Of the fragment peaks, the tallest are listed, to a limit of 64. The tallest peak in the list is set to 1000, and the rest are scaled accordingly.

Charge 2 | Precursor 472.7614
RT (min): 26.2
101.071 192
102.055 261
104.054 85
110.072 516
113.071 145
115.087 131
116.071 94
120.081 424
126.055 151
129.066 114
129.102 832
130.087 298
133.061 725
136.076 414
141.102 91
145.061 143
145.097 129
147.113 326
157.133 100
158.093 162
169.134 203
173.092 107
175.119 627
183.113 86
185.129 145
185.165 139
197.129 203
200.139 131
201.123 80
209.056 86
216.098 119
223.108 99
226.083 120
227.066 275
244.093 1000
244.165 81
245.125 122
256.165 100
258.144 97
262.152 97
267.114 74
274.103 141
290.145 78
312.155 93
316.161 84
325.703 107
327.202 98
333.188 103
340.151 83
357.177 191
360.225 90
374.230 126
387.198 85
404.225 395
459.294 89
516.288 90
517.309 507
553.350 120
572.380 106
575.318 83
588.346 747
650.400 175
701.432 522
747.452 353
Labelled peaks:
ion	m/z
y1	175.119
y2	262.152
y3	333.188
y4	404.225
y5	517.309
y6	588.346
y7	701.432
b2	244.093
b3	357.177
y1-NH3	158.093
y2-NH3	245.125
y3-NH3	316.161
y4-NH3	387.198
b2-H2O	226.083
b2-NH3	227.066
b3-NH3	340.151
a2	216.098
internal AIA	256.165
internal AIAA	327.202
Q immonium	101.071
Ranking:
  DQLAIAASR | firm, 99%
Error: -0.5 ppm
From protein: Zinc fingers and homeoboxes protein 2 (ZHX2, Q9Y6X8)
Taxon: Homo sapiens
Neutral mass: 943.508 Da
Order taken from the database: D1-Q2

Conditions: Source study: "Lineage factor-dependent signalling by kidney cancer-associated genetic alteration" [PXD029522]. Organism: Homo sapiens. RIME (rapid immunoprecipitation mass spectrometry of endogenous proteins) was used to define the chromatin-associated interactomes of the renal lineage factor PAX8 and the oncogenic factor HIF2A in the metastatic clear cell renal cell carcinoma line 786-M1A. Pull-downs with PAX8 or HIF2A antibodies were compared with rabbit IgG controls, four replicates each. Conditions of this sample: material: cells; health: clear cell renal cell carcinoma; treatment: anti-PAX8 pull-down. Digestion of the proteins employed trypsin. Instrument and fragmentation method: Q Exactive, HCD.